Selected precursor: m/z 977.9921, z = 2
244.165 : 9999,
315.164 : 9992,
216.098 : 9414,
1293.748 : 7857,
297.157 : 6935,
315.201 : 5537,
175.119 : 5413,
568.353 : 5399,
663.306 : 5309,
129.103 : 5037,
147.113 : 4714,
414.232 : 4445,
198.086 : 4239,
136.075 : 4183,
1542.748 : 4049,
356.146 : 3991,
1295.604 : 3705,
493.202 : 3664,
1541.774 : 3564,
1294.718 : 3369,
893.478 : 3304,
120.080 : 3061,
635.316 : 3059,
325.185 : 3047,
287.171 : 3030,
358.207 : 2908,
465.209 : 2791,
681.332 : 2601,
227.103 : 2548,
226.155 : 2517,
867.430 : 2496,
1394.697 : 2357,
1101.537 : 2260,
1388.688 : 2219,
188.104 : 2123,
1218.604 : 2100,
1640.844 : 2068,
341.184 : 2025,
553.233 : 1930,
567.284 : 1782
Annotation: y(1) at 147.113, y(3) at 315.201, y(5) at 567.284, y(6) at 681.332, y(8) at 867.430, y(11) at 1295.604, y(12) at 1394.697, y(13) at 1541.774, y(14) at 1640.844, b(2) at 216.098, b(3) at 315.164, b(4) at 414.232, b(12) at 1388.688, y(1)-H2O at 129.103, b(2)-H2O at 198.086, b(3)-H2O at 297.157, a(2) at 188.104, a(3) at 287.171, imm. F at 120.080
Interpretation: NTVVFVNQWSVNHDPAK
How sure: good, 95%
Chemical formula: C88H131N25O26
Theoretical neutral mass: 1953.9697 Da
Intensity explained: 49%
Observed mass: 1953.970 Da
Residues whose order the peaks leave open: N1-T2, N7-W9, S10-V11, H13-D14, P15-A16

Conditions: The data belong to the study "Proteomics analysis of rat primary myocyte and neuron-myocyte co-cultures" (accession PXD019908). Organism(s): Rattus norvegicus. Experimental condition: material: neonatal cardiomyocyte and sympathetic neuron co-culture cells; treatment: co-culture with sympathetic stellate neurons. Protease: trypsin. Spectra from Q Exactive.